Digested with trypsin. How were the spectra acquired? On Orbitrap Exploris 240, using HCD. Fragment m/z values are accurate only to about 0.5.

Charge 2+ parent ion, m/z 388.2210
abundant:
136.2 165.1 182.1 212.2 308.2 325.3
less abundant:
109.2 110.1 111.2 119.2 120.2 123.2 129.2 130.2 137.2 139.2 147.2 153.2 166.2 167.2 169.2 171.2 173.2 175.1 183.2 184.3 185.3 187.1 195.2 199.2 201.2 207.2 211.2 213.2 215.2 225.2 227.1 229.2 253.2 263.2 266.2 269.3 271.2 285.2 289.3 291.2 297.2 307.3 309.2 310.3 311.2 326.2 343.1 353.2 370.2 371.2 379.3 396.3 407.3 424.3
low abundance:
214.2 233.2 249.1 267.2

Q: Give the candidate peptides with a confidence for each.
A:
  NPLVVAY, probability 0.90

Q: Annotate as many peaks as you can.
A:
imm(Y)	136.2
y1+	182.1
b2-NH3+	195.2
b2+	212.2
y2+	253.2
a3+	297.2
b3-H2O+	307.3
b3-NH3+	308.2
b3+	325.3
b4-NH3+	407.3
b4+	424.3

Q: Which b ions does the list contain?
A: b2, b3 and b4.

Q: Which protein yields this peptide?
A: Protein disulfide-isomerase (LOC409911, A0A7M7TFL1), residues 250 to 256.